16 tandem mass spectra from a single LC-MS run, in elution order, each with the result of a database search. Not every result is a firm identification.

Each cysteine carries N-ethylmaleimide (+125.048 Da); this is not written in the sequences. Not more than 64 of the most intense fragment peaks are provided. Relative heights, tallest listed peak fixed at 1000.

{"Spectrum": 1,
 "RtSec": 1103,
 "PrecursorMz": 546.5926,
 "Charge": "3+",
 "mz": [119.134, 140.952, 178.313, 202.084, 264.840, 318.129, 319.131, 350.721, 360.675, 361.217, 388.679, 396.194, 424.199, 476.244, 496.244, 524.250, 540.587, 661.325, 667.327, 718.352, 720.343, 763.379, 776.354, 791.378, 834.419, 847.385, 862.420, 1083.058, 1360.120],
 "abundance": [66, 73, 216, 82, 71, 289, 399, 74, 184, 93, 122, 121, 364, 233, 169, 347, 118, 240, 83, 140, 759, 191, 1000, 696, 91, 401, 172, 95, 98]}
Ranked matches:
1. RFTSGGGGAAN[+0.9840]GQDSVR: 0.90
Mods: deamidation on N11
Explained intensity: 70%
Peak identities: 202.084 [SGG internal]; 360.675 [b8^2+]; 361.217 [y3]; 388.679 [y7^2+]; 396.194 [b9^2+]; 424.199 [y8^2+]; 476.244 [y4]; 540.587 [precursor-H2O^3+]; 661.325 [y6]; 720.343 [b8]; 763.379 [a9]; 776.354 [y7]; 791.378 [b9]; 834.419 [a10]; 847.385 [y8]; 862.420 [b10]

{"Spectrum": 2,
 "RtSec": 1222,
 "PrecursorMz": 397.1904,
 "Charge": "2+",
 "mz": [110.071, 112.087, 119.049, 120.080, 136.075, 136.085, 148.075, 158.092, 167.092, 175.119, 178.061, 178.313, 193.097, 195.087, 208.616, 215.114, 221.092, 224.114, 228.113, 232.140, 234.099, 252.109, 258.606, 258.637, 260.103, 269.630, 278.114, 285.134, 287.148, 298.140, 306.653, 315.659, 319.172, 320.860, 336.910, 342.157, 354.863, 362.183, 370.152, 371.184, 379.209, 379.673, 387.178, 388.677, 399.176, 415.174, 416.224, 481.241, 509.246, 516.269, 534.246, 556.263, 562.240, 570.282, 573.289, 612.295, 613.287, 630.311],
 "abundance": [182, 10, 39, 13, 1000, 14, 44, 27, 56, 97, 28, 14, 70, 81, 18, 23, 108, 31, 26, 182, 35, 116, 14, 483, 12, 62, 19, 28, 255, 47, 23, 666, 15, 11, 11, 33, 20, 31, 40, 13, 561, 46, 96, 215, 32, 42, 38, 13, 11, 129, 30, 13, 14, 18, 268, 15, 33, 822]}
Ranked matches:
1. YGGHFGR: 0.99
Mods: none
Explained intensity: 90%
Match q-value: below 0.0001
Peak identities: 110.071 [immonium H]; 112.087 [immonium R-NH3]; 120.080 [immonium F]; 136.075 [immonium Y]; 158.092 [y1-NH3]; 167.092 [GH-CO internal]; 175.119 [y1]; 193.097 [a2]; 195.087 [GH internal]; 215.114 [y2-NH3]; 221.092 [b2]; 232.140 [y2]; 252.109 [GGH internal]; 258.637 [y4^2+]; 260.103 [b3-H2O]; 278.114 [b3]; 285.134 [HF internal]; 287.148 [y5^2+]; 315.659 [y6^2+]; 342.157 [GHF internal]; 362.183 [y3-NH3]; 379.209 [y3]; 387.178 [a4]; 388.677 [precursor-NH3^2+]; 399.176 [GGHF internal]; 415.174 [b4]; 516.269 [y4]; 534.246 [a5]; 556.263 [y5-NH3]; 562.240 [b5]; 573.289 [y5]; 613.287 [y6-NH3]; 630.311 [y6]

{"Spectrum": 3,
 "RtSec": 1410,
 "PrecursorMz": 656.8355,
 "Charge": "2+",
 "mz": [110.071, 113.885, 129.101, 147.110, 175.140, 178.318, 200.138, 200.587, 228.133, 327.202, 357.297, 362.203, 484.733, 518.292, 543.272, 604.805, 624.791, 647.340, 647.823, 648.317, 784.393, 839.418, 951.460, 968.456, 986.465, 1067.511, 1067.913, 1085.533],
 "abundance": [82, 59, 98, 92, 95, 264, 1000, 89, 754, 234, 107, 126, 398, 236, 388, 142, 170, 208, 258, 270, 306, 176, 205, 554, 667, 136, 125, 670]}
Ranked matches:
1. NIVW[+15.9949]HEGVSQK: 0.75
Peak identities: 110.071 [immonium H]; 129.101 [y1-H2O]; 147.110 [y1]; 200.138 [a2]; 228.133 [b2]; 327.202 [b3]; 362.203 [y3]; 484.733 [y8-H2O^2+]; 518.292 [y5]; 543.272 [y9^2+]; 647.340 [y6]; 647.823 [precursor-H2O^2+]; 648.317 [precursor-NH3^2+]; 784.393 [y7]; 951.460 [b8]; 968.456 [y8-H2O]; 986.465 [y8]; 1085.533 [y9]

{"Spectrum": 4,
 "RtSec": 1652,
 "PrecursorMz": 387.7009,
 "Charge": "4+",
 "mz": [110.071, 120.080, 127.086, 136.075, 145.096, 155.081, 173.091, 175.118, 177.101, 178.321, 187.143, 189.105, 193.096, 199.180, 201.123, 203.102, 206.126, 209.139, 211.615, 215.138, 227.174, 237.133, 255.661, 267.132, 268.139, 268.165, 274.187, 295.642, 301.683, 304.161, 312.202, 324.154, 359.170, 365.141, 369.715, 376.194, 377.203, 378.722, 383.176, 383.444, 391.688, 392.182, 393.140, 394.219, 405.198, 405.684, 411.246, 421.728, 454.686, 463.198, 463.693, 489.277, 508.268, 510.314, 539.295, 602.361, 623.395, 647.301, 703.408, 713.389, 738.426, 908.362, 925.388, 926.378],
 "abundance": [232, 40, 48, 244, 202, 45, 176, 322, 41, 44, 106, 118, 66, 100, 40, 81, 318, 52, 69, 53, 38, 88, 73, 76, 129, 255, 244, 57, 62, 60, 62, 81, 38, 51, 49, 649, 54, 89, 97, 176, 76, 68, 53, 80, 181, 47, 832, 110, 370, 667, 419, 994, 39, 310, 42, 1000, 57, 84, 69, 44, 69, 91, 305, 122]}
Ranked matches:
1. [-18.0106]-ERHQGGYDIVHVR: 0.65
Peak identities: 110.071 [immonium H]; 136.075 [immonium Y]; 175.118 [y1]; 203.102 [b3^2+]; 206.126 [y3^2+]; 209.139 [VH-CO internal]; 237.133 [VH internal]; 255.661 [y4^2+]; 267.132 [b4^2+]; 268.139 [b2]; 274.187 [y2]; 295.642 [b5^2+]; 312.202 [y5^2+]; 324.154 [b6^2+]; 369.715 [y6^2+]; 377.203 [a3]; 383.444 [precursor-NH3^4+]; 392.182 [YDI internal]; 393.140 [GGYD internal]; 394.219 [y3-NH3]; 405.198 [b3]; 405.684 [b7^2+]; 411.246 [y3]; 454.686 [b8-NH3^2+]; 463.198 [b8^2+]; 508.268 [y9^2+]; 510.314 [y4]; 623.395 [y5]; 647.301 [b6]; 738.426 [y6]; 908.362 [b8-NH3]; 925.388 [b8]

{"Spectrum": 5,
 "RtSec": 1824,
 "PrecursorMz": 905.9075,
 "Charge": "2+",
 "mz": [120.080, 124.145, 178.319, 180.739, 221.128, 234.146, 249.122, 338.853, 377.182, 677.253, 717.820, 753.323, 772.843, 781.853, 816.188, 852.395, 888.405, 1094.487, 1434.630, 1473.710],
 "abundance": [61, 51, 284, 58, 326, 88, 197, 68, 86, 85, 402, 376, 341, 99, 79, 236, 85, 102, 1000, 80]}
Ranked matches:
1. TFQPDQNQVTTSDDSK: 0.90
Mods: none
Explained intensity: 81%
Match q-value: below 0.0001
Peak identities: 120.080 [immonium F]; 221.128 [a2]; 234.146 [y2]; 249.122 [b2]; 377.182 [b3]; 717.820 [y13^2+]; 753.323 [y7]; 772.843 [y14-H2O^2+]; 781.853 [y14^2+]; 852.395 [y8]; 1094.487 [y10]; 1434.630 [y13]

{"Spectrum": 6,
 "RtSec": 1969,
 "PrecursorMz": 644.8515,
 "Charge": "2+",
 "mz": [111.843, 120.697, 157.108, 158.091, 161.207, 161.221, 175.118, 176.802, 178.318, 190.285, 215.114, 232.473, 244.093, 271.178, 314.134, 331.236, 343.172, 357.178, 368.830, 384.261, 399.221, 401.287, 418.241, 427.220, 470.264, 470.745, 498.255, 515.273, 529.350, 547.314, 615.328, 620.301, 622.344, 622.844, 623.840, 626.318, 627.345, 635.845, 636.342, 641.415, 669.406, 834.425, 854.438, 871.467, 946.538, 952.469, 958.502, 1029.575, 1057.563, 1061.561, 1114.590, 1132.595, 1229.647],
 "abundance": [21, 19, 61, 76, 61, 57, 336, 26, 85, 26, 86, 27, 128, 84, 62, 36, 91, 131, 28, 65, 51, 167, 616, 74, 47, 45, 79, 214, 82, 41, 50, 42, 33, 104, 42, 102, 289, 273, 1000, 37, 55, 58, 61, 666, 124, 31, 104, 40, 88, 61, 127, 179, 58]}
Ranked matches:
1. RANITISN[+0.9840]SVGR: 0.99
Mods: deamidation on N8
Explained intensity: 61%
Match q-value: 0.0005
Peak identities: 157.108 [y1-H2O]; 158.091 [y1-NH3]; 175.118 [y1]; 215.114 [y2-NH3]; 418.241 [y4]; 470.745 [b9-H2O^2+]; 620.301 [y6]; 635.845 [precursor-H2O^2+]; 636.342 [precursor-NH3^2+]; 641.415 [a6]; 669.406 [b6]; 834.425 [y8]; 854.438 [b8-NH3]; 871.467 [b8]; 958.502 [b9]; 1029.575 [a10]; 1057.563 [b10]; 1061.561 [y10]; 1114.590 [b11]; 1132.595 [y11]

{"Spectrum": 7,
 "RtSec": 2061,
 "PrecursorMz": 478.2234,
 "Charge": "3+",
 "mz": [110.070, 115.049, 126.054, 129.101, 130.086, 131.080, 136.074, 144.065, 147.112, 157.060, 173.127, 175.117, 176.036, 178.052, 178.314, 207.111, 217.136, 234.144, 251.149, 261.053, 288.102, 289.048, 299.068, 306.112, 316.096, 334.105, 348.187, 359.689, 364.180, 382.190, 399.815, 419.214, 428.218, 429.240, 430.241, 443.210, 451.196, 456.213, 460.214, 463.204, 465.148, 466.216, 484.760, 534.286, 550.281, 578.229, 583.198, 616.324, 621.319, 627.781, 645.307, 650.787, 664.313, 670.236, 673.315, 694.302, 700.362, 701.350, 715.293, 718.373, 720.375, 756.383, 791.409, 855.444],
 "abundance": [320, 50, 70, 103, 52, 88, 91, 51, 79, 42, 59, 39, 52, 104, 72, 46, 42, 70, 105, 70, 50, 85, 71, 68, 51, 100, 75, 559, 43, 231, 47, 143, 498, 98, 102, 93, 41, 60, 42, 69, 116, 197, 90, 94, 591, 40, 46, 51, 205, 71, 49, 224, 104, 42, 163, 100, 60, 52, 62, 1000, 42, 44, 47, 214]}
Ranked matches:
1. SCM[+15.9949]IHPSSVNSK isolated at M+2: 0.90
Mods: oxidation on M3
Explained intensity: 47%
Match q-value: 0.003
Peak identities: 110.070 [immonium H]; 129.101 [y1-H2O]; 130.086 [y1-NH3]; 147.112 [y1]; 234.144 [y2]; 251.149 [IH internal]; 288.102 [a2]; 316.096 [b2]; 348.187 [y3]; 359.689 [y7^2+]; 419.214 [y8-H2O^2+]; 428.218 [y8^2+]; 429.240 [y4-H2O]; 484.760 [y9^2+]; 534.286 [y5]; 621.319 [y6]; 700.362 [y7-H2O]; 701.350 [y7-NH3]; 718.373 [y7]

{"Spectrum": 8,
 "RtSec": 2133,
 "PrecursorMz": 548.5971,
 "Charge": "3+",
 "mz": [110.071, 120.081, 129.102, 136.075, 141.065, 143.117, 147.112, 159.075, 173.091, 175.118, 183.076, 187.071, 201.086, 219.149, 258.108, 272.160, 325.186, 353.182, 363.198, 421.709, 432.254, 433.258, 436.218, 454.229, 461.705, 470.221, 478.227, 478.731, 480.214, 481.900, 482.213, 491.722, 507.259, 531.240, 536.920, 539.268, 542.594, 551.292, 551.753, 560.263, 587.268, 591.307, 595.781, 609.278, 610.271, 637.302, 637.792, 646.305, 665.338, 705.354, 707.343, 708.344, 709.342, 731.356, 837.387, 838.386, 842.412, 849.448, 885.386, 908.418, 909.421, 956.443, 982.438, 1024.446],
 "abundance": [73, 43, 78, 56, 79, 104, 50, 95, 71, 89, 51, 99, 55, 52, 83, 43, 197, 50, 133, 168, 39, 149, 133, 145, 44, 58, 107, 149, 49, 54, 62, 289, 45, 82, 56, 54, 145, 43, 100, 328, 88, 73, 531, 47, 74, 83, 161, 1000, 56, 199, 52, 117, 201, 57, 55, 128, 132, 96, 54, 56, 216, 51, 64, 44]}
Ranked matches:
1. [-18.0106]-EAGLTAYNHNLDTSR: 0.70
Peak identities: 110.071 [immonium H]; 136.075 [immonium Y]; 173.091 [TA internal]; 175.118 [y1]; 183.076 [b2]; 272.160 [GLT internal]; 325.186 [a4]; 353.182 [b4]; 363.198 [y3]; 421.709 [y7^2+]; 436.218 [b5-H2O]; 454.229 [b5]; 461.705 [b9-NH3^2+]; 470.221 [b9^2+]; 478.227 [y4]; 478.731 [y8^2+]; 507.259 [b6-H2O]; 542.594 [precursor-H2O^3+]; 551.753 [y9-NH3^2+]; 560.263 [y9^2+]; 587.268 [y10-NH3^2+]; 591.307 [y5]; 595.781 [y10^2+]; 637.302 [y11-H2O^2+]; 637.792 [y11-NH3^2+]; 646.305 [y11^2+]; 705.354 [y6]; 731.356 [y13^2+]; 842.412 [y7]

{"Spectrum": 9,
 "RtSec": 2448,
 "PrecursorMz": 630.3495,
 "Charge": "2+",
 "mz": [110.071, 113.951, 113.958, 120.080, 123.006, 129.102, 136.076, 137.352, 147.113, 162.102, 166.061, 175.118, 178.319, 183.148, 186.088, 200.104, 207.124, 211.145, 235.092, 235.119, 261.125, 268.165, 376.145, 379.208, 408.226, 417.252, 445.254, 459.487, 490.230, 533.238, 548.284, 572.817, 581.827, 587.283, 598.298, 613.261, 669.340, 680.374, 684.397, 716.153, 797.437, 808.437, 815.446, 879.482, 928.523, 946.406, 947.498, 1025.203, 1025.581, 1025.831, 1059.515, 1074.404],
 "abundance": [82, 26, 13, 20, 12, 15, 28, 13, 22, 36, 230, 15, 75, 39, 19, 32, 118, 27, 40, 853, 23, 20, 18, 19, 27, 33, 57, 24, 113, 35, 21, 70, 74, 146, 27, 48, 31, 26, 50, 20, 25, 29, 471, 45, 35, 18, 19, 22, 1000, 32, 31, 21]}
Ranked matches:
1. PHPIPGLMAQAK: 0.99
Mods: none
Explained intensity: 68%
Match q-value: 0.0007
Peak identities: 110.071 [immonium H]; 129.102 [y1-H2O]; 147.113 [y1]; 183.148 [PI-CO internal]; 200.104 [AQ internal]; 207.124 [a2]; 211.145 [PI internal]; 235.119 [b2]; 268.165 [IPG internal]; 408.226 [y8^2+]; 417.252 [y4]; 445.254 [b4]; 548.284 [y5]; 581.827 [y11^2+]; 598.298 [PGLMAQ internal]; 815.446 [y8]; 928.523 [y9]; 1025.581 [y10]

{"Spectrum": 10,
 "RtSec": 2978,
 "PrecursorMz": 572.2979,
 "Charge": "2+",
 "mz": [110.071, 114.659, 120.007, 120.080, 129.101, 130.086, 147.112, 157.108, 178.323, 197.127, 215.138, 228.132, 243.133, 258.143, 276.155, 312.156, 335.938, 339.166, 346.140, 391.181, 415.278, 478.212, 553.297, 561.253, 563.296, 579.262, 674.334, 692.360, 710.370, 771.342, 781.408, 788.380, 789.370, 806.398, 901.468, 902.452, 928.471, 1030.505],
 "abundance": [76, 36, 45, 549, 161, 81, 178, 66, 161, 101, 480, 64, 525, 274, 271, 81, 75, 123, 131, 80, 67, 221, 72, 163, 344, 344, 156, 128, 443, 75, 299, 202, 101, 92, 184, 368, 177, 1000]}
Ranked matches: no peptide assigned

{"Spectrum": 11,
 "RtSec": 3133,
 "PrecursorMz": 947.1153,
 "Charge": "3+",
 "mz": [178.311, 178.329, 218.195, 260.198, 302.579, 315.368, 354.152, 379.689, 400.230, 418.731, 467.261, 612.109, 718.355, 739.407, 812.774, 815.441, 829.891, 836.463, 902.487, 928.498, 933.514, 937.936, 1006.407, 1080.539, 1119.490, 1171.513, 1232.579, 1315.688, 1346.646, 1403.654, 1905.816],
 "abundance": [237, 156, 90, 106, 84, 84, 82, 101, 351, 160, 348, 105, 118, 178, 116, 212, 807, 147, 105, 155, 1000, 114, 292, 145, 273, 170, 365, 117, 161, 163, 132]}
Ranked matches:
1. RETDASGSSDLLGGGPSGGGM[+15.9949]PPPLEPQR isolated at M+1: 0.85
Mods: oxidation on M21
Explained intensity: 55%
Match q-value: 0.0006
Peak identities: 400.230 [y3]; 418.731 [y7^2+]; 467.261 [y8^2+]; 718.355 [y14^2+]; 739.407 [y6]; 836.463 [y7]; 933.514 [y8]; 1006.407 [b10]; 1080.539 [y9]; 1119.490 [b11]; 1232.579 [b12]; 1403.654 [b15]; 1905.816 [b21]

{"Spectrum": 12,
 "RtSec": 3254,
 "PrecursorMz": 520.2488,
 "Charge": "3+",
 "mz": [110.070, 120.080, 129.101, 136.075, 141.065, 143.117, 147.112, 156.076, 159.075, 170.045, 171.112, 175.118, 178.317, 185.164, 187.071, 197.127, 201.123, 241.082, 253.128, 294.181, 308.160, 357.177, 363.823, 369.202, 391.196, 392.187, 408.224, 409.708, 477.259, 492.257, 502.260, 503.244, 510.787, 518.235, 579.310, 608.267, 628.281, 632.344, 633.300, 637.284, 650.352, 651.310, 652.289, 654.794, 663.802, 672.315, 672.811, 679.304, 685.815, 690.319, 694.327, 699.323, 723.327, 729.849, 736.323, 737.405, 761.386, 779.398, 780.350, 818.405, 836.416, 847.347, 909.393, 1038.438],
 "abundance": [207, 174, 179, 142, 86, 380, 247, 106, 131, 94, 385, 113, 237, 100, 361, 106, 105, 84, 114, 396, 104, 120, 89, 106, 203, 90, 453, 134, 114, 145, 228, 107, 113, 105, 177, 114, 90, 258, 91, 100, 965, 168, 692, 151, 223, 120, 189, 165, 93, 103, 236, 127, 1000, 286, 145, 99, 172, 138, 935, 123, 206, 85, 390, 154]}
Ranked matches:
1. VAATVEGAGEELNFK plus an aluminium ion in place of three protons (+23.958 Da), site not determined: 0.90
Peak identities: 120.080 [immonium F]; 129.101 [y1-H2O]; 143.117 [a2]; 147.112 [y1]; 159.075 [GE-CO internal]; 171.112 [b2]; 187.071 [GE internal]; 201.123 [TV internal]; 294.181 [y2]; 357.177 [ELN internal]; 391.196 [y3-NH3]; 408.224 [y3]; 409.708 [y7-H2O^2+]; 632.344 [y5-H2O]; 650.352 [y5]; 652.289 [b7]; 685.815 [y13-H2O^2+]; 723.327 [b8]; 761.386 [y6-H2O]; 779.398 [y6]; 780.350 [b9]; 818.405 [y7-H2O]; 836.416 [y7]; 909.393 [b10]; 1038.438 [b11]

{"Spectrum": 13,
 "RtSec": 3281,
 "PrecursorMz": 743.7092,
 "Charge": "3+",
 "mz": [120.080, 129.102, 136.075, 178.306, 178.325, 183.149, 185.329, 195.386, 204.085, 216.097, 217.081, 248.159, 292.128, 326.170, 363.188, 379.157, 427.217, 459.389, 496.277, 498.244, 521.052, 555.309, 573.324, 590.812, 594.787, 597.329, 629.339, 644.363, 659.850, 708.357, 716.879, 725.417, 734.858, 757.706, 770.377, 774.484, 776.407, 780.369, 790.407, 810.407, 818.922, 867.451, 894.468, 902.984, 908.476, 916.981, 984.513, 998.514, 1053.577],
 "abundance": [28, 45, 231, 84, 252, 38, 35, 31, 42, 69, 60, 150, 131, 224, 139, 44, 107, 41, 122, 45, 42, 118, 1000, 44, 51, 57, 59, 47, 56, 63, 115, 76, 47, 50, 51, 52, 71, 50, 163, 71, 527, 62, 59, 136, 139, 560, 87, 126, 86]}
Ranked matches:
1. QRGSGVNAVLAHQNFGPVYQS: 0.90
Mods: none
Explained intensity: 44%
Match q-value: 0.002
Peak identities: 120.080 [immonium F]; 136.075 [immonium Y]; 216.097 [y2-H2O]; 217.081 [y2-NH3]; 292.128 [YQ internal]; 379.157 [y3-H2O]; 659.850 [b13^2+]; 708.357 [b14-NH3^2+]; 716.879 [b14^2+]; 770.377 [b8]; 780.369 [y7-NH3]; 790.407 [b15^2+]; 810.407 [b16-NH3^2+]; 818.922 [b16^2+]; 867.451 [b17^2+]; 908.476 [b18-NH3^2+]; 916.981 [b18^2+]; 998.514 [b19^2+]; 1053.577 [b11]

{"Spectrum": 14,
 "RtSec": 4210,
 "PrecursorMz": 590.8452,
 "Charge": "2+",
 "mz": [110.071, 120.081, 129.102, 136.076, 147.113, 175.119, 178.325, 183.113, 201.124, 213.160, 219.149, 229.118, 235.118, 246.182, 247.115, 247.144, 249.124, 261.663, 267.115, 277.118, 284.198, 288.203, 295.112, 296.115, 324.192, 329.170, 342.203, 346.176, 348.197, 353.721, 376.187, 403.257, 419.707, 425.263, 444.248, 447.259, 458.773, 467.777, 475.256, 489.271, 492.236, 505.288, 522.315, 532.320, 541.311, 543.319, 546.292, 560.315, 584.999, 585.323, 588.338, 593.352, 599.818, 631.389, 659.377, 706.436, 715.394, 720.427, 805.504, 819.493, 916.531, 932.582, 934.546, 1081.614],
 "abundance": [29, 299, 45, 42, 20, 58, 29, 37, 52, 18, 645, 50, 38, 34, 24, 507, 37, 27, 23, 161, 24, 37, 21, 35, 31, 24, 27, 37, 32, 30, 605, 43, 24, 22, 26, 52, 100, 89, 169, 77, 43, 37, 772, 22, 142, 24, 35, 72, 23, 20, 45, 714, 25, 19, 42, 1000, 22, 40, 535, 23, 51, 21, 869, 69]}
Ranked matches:
1. VFEVLAPHLR: 0.99
Mods: none
Explained intensity: 90%
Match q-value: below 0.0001
Peak identities: 110.071 [immonium H]; 120.081 [immonium F]; 175.119 [y1]; 201.124 [EV-CO internal]; 213.160 [VL internal]; 219.149 [a2]; 229.118 [EV internal]; 235.118 [PH internal]; 247.144 [b2]; 249.124 [FE-CO internal]; 277.118 [FE internal]; 284.198 [VLA internal]; 288.203 [y2]; 324.192 [EVL-H2O internal]; 342.203 [EVL internal]; 353.721 [y6^2+]; 376.187 [b3]; 403.257 [y7^2+]; 425.263 [y3]; 447.259 [a4]; 458.773 [y8-H2O^2+]; 467.777 [y8^2+]; 475.256 [b4]; 489.271 [FEVL internal]; 505.288 [y4-NH3]; 522.315 [y4]; 541.311 [y9^2+]; 588.338 [b5]; 593.352 [y5]; 659.377 [b6]; 706.436 [y6]; 805.504 [y7]; 916.531 [y8-H2O]; 934.546 [y8]; 1081.614 [y9]

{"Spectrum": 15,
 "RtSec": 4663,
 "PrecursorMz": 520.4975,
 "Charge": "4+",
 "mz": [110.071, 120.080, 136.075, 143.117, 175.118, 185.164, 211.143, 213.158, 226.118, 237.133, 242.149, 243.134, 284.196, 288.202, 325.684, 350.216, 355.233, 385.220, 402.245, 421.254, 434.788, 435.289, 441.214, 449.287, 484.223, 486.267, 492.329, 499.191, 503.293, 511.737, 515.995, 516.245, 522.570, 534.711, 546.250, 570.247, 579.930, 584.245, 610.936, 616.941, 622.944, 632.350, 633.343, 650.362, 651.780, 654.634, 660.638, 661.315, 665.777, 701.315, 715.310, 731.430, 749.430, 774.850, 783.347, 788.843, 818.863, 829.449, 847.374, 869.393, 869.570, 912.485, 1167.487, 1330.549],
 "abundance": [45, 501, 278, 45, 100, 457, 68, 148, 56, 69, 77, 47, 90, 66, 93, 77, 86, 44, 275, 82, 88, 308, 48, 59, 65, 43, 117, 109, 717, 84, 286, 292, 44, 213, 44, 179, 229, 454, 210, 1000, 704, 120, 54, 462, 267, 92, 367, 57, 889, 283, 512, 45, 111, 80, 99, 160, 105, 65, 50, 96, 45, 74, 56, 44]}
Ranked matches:
1. VIETADESNAVYVFTNLR with a calcium ion in place of two protons (+37.947 Da) (unlocalised): 0.90
Peak identities: 120.080 [immonium F]; 136.075 [immonium Y]; 175.118 [y1]; 185.164 [a2]; 213.158 [b2]; 288.202 [y2]; 325.684 [y5^2+]; 385.220 [y3-NH3]; 402.245 [y3]; 486.267 [y4-NH3]; 503.293 [y4]; 515.995 [precursor-H2O^4+]; 516.245 [precursor-NH3^4+]; 632.350 [y5-H2O]; 633.343 [y5-NH3]; 650.362 [y5]; 731.430 [y6-H2O]; 749.430 [y6]; 783.347 [y13^2+]; 818.863 [y14^2+]; 869.393 [y15^2+]; 912.485 [y7]; 1167.487 [b11]; 1330.549 [b12]

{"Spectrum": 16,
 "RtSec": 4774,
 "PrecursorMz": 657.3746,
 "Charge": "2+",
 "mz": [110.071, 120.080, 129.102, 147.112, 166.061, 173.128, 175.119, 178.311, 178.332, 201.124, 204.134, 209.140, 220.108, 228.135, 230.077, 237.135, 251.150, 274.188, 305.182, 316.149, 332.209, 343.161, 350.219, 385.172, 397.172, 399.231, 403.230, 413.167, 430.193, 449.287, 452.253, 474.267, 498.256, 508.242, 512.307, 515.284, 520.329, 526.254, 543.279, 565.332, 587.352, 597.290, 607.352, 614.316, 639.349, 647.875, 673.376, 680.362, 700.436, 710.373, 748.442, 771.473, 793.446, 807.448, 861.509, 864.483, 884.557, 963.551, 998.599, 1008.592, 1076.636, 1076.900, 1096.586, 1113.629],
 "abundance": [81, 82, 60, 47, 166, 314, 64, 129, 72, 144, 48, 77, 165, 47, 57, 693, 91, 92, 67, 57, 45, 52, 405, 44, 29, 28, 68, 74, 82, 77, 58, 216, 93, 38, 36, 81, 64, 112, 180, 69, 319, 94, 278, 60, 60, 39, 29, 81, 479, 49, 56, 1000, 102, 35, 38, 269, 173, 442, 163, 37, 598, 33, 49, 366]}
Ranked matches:
1. SLDNLALLAEVR: 0.99
Mods: none
Explained intensity: 47%
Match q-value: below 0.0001
Peak identities: 173.128 [a2]; 175.119 [y1]; 201.124 [b2]; 228.135 [NL internal]; 230.077 [DN internal]; 274.188 [y2]; 316.149 [b3]; 343.161 [LDN internal]; 403.230 [y3]; 413.167 [b4-NH3]; 430.193 [b4]; 474.267 [y4]; 515.284 [a5]; 526.254 [b5-NH3]; 543.279 [b5]; 587.352 [y5]; 597.290 [b6-NH3]; 614.316 [b6]; 700.436 [y6]; 710.373 [b7-NH3]; 771.473 [y7]; 884.557 [y8]; 998.599 [y9]; 1113.629 [y10]

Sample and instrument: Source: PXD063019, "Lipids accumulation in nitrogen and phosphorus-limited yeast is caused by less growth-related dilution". The study's record names Yarrowia lipolytica and Rhodotorula toruloides. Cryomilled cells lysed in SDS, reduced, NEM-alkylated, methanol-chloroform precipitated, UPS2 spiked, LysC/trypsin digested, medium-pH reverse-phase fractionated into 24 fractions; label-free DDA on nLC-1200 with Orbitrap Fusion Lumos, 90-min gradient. Experimental condition: strain: IFO0880; material: cells; method: label-free data-dependent acquisition, Orbitrap Fusion Lumos. Digest: trypsin. Fragmentation | HCD.